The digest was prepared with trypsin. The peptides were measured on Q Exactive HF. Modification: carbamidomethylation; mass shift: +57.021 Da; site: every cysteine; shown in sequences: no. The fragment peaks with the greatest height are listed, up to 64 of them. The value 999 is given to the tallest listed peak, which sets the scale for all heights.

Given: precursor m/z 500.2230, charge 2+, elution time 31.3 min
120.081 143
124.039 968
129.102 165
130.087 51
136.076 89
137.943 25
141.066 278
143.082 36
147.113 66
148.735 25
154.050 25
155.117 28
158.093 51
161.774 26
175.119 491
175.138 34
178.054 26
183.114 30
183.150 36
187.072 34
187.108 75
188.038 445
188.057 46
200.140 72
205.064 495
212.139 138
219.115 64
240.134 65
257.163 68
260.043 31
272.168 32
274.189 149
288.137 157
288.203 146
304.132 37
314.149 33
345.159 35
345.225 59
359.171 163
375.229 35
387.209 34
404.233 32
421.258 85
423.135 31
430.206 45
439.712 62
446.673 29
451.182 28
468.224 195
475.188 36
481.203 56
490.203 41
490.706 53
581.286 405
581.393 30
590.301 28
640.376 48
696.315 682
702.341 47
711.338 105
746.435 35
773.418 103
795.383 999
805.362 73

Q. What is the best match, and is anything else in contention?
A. {"GM(ox)VDCFVR": "firm"}

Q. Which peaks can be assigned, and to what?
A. 175.119 = y1+ +R; 274.189 = y2+ +V; 421.258 = y3+ +F; 581.286 = y4+ +C; 696.315 = y5+ +D; 795.383 = y6+ +V; 205.064 = b2+ +GM(ox); 304.132 = b3+ +V; 158.093 = y1-NH3+; 257.163 = y2-NH3+; 404.233 = y3-NH3+; 141.066 = b2-CH4SO+; 240.134 = b3-CH4SO+; 468.224 = precursor-CH4SO++; 423.135 = internal DCF; 120.081 = Imm-F

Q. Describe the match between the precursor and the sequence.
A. The computed m/z is 500.2230; the error is therefore +0.1 ppm.